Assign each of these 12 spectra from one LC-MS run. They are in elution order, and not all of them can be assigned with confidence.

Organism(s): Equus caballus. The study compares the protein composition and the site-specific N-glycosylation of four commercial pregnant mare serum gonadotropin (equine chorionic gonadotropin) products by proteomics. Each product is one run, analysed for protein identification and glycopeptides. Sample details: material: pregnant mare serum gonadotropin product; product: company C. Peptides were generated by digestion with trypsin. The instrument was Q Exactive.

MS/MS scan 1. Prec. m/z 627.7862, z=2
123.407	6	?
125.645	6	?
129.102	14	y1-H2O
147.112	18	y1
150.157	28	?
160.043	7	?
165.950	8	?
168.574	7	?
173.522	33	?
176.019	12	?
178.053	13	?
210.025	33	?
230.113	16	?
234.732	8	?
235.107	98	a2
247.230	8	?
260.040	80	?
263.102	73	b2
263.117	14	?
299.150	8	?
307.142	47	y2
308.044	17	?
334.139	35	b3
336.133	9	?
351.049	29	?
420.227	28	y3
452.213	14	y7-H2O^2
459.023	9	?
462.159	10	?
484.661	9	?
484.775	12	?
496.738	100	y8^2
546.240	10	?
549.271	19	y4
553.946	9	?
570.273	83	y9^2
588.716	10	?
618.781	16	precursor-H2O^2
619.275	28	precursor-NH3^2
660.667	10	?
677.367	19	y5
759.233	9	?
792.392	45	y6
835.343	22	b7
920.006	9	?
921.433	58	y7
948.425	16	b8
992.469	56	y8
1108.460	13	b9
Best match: DFAEDKEIC[Carbamidomethyl]K
Conf.: firm, 99%
Mass error: -1.6 ppm
Intensity explained: 65%
Protein's organism: Equus caballus
Stretches of unproven order: none

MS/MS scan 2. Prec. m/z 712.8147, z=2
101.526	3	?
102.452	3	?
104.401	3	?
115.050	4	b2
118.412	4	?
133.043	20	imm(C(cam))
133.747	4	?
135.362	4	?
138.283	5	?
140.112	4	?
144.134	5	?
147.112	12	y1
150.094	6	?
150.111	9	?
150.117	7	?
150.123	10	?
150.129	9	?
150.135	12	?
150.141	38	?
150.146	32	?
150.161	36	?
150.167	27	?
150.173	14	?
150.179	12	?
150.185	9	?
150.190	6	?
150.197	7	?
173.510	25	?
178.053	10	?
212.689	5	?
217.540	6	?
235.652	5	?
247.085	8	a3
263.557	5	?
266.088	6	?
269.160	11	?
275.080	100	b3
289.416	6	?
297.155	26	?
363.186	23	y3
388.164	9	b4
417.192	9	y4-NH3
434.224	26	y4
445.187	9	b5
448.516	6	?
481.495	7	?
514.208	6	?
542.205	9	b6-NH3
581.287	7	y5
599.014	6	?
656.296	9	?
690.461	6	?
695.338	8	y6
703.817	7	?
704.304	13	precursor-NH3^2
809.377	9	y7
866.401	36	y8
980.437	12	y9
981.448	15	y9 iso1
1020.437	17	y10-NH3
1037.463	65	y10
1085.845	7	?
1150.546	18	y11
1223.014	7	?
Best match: GGC[Carbamidomethyl]LGNGNNFASEK
Conf.: firm, 99%
Mass error: -0.1 ppm
Intensity explained: 49%
Protein's organism: Equus caballus
Stretches of unproven order: S12-E13

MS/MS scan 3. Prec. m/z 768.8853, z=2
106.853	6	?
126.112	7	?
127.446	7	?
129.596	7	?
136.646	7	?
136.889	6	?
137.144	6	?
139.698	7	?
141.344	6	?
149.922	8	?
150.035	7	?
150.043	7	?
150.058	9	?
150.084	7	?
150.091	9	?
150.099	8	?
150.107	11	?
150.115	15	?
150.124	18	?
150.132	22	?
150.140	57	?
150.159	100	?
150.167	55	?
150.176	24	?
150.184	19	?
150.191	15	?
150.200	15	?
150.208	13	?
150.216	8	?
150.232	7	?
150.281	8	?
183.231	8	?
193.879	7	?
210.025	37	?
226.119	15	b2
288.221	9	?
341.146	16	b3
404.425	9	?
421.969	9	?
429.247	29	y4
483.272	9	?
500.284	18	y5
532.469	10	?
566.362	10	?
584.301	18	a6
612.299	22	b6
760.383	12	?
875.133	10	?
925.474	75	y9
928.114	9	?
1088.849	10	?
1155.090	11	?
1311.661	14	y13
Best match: PQDTGLPQAEAPQGK
Conf.: good, 85%
Mass error: -1.3 ppm
Intensity explained: 24%
Protein's organism: Equus caballus
Stretches of unproven order: P1-Q2, T4-L6, P7-E10, P12-K15

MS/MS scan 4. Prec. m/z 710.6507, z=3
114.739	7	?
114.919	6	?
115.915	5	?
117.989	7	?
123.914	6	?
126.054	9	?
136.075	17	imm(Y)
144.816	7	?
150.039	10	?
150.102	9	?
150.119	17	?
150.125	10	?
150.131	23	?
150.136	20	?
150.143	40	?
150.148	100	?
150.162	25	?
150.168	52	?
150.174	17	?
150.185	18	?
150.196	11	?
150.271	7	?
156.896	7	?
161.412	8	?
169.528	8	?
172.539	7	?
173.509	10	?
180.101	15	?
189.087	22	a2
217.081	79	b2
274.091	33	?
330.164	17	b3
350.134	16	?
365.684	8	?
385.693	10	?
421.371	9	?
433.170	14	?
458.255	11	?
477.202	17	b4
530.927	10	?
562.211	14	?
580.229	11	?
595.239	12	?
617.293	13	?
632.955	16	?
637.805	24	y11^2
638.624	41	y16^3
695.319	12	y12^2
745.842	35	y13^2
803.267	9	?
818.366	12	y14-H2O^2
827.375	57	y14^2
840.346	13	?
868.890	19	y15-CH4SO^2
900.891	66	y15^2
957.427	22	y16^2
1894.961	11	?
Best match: SEIM[Oxidation]YTDEKQDQCGPLEK
Conf.: good, 90%
Mass error: +0.5 ppm
Intensity explained: 40%
Protein's organism: Equus caballus
Stretches of unproven order: S1-E2, E8-K18

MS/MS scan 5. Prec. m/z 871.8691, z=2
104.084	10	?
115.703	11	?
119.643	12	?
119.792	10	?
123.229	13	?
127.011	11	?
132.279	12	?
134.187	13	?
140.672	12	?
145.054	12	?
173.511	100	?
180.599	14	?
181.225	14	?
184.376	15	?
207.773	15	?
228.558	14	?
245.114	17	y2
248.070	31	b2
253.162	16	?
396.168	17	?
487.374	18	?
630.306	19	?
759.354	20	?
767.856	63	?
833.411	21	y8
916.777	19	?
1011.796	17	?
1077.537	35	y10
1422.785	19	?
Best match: SC[Carbamidomethyl]ESDSPFPVHPGTPE
Conf.: good, 85%
Mass error: -1.0 ppm
Intensity explained: 17%
Protein's organism: Equus caballus
Stretches of unproven order: S1-C2, E3-S6, P7-F8, P9-T14, P15-E16

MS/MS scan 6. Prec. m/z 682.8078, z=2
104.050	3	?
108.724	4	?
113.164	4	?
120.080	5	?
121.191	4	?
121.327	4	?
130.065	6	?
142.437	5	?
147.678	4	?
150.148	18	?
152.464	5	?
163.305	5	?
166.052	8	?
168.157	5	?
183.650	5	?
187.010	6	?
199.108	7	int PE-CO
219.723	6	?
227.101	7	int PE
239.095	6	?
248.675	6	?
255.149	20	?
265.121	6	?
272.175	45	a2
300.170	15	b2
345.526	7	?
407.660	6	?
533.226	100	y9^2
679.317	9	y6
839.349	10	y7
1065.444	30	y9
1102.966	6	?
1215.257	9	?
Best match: WLPEC[Carbamidomethyl]LSC[Carbamidomethyl]GSR
Conf.: tentative, 60%

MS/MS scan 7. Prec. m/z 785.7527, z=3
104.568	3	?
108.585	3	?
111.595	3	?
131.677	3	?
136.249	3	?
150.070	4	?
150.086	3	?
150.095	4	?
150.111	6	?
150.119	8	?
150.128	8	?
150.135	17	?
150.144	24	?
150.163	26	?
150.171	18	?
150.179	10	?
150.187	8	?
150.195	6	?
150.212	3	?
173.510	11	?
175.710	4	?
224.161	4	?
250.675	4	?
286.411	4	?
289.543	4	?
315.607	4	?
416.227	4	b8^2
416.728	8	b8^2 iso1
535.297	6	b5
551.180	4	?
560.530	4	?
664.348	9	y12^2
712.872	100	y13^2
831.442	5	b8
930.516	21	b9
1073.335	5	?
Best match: GVHLQPQAVPPEEQDTLVAVAR with an M+1 precursor
Conf.: tentative, 60%

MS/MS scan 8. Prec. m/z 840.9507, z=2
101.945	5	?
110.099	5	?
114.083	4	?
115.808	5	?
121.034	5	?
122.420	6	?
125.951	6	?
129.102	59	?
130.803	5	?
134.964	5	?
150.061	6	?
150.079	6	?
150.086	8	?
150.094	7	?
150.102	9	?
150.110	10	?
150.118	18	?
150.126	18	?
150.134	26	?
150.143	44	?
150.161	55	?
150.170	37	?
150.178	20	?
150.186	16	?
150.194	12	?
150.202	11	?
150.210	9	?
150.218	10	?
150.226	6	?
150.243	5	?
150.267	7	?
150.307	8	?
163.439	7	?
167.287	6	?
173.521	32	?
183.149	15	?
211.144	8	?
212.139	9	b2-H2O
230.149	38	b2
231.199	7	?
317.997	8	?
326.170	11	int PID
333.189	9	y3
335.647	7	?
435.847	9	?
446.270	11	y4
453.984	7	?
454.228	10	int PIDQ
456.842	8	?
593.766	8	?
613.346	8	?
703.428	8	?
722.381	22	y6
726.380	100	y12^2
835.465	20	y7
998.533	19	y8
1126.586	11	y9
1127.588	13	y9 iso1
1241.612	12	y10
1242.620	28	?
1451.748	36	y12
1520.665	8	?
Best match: TKPIDQYIFELSAR
Conf.: firm, 99%
Mass error: -0.8 ppm
Intensity explained: 34%
Protein's organism: Equus caballus
Stretches of unproven order: T1-K2, P3-I4, F9-E10, S12-R14

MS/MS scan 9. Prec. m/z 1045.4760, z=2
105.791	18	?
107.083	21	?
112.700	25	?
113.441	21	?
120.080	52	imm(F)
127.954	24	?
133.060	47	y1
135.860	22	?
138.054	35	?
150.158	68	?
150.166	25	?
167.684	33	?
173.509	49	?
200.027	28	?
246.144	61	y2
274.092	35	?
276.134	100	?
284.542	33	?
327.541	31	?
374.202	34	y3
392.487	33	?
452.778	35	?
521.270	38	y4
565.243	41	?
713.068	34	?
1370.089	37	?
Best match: ATNYNPGSQSTDYGIFQIN
Conf.: tentative, 60%

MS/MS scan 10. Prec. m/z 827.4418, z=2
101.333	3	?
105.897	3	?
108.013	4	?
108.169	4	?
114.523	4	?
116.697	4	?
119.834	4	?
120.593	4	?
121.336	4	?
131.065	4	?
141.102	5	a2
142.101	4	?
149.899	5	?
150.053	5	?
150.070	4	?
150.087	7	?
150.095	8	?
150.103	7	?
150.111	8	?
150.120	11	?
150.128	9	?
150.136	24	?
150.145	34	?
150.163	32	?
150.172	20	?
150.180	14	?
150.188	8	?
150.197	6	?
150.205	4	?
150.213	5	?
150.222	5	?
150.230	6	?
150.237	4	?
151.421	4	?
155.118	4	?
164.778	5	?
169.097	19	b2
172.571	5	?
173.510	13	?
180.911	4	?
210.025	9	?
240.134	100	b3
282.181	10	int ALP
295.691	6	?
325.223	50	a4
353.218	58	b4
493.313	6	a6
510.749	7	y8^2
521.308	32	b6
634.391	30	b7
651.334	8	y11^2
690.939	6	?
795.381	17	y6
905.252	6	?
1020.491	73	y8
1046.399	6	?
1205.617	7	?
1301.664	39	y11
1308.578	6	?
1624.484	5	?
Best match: PAALPAIPQPVC[Carbamidomethyl]TYR
Conf.: good, 85%
Mass error: -1.1 ppm
Intensity explained: 56%
Protein's organism: Equus caballus
Stretches of unproven order: P1-A2, P5-A6, P8-Q9, P10-R15

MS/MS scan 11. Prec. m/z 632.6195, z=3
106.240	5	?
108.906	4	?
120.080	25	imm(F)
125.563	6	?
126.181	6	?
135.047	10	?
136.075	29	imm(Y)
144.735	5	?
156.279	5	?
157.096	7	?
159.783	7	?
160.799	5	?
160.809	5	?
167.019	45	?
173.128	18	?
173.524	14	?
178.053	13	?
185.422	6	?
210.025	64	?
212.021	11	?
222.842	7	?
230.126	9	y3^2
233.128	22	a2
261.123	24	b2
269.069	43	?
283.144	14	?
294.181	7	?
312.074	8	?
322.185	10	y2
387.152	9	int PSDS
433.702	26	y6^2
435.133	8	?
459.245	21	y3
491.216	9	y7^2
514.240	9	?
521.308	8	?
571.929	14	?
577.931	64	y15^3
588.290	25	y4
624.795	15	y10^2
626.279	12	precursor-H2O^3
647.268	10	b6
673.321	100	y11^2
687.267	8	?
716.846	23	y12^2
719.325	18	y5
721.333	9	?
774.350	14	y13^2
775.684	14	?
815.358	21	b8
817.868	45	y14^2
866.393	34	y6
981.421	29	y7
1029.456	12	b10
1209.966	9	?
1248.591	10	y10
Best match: YPSDSPPAVDFMEHFR with an M+1 precursor
Conf.: firm, 99%
Intensity explained: 61%
Protein's organism: Equus caballus
Stretches of unproven order: P7-A8, F15-R16

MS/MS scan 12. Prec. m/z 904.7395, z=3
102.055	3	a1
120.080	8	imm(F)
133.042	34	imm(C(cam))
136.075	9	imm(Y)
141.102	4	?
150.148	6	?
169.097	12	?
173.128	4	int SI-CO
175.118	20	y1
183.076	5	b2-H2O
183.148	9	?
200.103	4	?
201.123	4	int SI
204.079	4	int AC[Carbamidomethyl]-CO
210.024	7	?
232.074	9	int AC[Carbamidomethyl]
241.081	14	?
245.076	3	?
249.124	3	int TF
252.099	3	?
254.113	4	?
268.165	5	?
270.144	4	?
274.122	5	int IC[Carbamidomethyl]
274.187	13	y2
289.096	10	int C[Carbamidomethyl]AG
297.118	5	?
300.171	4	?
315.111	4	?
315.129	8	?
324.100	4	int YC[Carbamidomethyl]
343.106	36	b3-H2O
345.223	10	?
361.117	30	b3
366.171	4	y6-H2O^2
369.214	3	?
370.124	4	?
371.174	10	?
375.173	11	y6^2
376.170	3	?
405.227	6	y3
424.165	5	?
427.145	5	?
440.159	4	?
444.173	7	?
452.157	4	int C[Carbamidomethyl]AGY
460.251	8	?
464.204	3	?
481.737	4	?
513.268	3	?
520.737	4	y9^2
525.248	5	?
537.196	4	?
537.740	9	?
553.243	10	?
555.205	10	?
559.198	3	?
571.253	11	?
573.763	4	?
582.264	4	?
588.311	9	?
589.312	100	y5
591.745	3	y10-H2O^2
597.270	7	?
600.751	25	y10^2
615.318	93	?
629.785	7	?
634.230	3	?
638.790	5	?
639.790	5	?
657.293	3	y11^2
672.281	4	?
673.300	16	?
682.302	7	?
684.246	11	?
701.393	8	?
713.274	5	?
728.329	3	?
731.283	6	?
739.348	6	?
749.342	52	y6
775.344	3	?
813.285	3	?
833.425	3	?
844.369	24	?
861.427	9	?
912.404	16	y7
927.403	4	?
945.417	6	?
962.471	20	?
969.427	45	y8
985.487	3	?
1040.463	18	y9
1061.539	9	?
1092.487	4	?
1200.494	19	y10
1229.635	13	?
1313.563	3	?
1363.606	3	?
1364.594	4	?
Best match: EAC[Carbamidomethyl]P[Oxidation]IC[Carbamidomethyl]ITFTTSIC[Carbamidomethyl]AGYC[Carbamidomethyl]PSMVR with an M+2 precursor
Conf.: good, 90%
Intensity explained: 49%
Protein's organism: Equus caballus
Stretches of unproven order: E1-C3, P4-S12, P19-S20